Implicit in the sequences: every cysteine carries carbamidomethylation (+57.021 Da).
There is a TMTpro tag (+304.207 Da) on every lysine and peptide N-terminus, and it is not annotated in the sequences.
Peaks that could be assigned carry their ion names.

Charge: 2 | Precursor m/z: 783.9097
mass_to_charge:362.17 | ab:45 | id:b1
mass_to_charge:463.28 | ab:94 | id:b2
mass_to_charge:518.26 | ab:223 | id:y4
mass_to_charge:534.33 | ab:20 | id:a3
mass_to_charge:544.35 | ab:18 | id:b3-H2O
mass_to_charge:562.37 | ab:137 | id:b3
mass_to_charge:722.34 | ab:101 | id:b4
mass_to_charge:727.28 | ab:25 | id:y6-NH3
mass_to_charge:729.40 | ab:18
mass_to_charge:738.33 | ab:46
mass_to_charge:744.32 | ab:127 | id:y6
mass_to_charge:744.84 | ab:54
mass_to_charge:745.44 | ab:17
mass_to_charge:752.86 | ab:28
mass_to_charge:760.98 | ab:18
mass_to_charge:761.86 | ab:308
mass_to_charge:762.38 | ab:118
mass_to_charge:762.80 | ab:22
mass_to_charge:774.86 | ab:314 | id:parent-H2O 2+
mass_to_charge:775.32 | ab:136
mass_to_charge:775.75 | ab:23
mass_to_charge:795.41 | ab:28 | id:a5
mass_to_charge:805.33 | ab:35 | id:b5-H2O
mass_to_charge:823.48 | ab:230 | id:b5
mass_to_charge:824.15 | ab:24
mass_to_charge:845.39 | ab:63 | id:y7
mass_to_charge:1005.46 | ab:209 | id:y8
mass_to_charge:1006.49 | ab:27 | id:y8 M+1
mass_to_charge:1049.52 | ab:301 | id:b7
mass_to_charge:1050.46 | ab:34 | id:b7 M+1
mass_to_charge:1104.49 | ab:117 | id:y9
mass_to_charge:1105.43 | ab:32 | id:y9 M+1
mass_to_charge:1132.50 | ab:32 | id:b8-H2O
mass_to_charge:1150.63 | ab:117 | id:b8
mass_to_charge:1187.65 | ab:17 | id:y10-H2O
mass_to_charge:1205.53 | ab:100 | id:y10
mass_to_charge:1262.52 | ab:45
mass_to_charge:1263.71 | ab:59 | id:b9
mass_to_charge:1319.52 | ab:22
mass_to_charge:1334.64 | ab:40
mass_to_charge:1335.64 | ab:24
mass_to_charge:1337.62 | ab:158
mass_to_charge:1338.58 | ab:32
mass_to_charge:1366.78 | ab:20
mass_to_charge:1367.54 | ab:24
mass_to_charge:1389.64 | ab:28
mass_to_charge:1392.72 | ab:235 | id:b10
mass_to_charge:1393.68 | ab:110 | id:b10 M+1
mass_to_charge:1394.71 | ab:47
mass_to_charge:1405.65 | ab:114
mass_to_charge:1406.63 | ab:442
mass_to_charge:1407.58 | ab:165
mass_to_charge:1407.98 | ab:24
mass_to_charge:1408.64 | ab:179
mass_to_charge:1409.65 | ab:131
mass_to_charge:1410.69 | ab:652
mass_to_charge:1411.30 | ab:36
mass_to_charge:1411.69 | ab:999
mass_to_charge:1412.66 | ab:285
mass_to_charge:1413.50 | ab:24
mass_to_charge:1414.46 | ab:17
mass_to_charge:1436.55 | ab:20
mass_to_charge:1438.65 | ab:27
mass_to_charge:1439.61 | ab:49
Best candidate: GTVCTPETIER
Confidence: 0.99
Modified residues: only the fixed ones
Monoisotopic mass: 1565.8044 Da
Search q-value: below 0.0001
From protein: Monomeric sarcosine oxidase (soxA, A0A291Q364)
Protein's organism: Streptomyces formicae
Observed mass: 1565.805 Da
Order not fixed by the main ion series: P6-E7

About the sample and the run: Species sampled: Streptomyces formicae. Experimental condition: material: whole-cell biomass; medium: SFM agar; time: 5 days growth. The protease used was trypsin. Setup: Orbitrap Eclipse, CID. Expect fragment mass errors of up to 0.5 m/z.